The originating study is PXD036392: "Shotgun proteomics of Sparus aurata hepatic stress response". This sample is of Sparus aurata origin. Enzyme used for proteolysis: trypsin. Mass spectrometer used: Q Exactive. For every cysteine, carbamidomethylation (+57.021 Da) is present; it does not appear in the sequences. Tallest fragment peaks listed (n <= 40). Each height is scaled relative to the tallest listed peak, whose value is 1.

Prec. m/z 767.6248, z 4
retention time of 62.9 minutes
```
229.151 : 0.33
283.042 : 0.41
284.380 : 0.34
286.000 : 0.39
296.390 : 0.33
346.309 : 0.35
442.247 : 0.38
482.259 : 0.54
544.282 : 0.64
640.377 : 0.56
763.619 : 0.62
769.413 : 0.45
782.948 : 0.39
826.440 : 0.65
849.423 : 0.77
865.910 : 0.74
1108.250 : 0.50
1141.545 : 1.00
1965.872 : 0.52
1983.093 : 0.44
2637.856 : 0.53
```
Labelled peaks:
1141.55: b10
865.91: y16^2+
826.44: b7
640.38: b5
482.26: int(PVAVD)
769.41: b6
Plausible peptides:
1. RLQIEEGAEDPVAVDVSEQQNGSEDKPK [60%]
Measured neutral mass: 3066.470 Da